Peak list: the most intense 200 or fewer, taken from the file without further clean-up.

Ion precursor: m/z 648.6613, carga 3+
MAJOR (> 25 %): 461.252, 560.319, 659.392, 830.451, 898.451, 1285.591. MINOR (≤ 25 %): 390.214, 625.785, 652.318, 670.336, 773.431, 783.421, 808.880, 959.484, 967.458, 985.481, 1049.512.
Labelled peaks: 390.214 (y4), 461.252 (y5), 560.319 (y6), 652.318 (b7-H2O), 659.392 (y7), 670.336 (b7), 773.431 (y8), 783.421 (b8), 830.451 (y9), 898.451 (b9), 959.484 (y10), 967.458 (b10-H2O), 985.481 (b10), 1285.591 (b13)
Hits:
  VFHAGTGLDSEGNVVATGGR - 99%
Modifications: none
Calculated mass: 1942.9497 Da
Precursor error: +6.4 ppm
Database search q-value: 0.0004
From protein: Phosphoribosylamine--glycine ligase, chloroplastic (PUR2, P52420)
Location: 462-481
Species: Arabidopsis thaliana
Observed mass: 1942.962 Da

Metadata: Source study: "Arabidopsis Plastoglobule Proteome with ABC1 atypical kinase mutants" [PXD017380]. The sample comes from Arabidopsis thaliana. Conditions of this sample: strain: Col-0; time: 2.5 weeks growth; medium: soil, 16 hour photoperiod. Enzymatic digestion was performed using trypsin. Instrument: Q Exactive.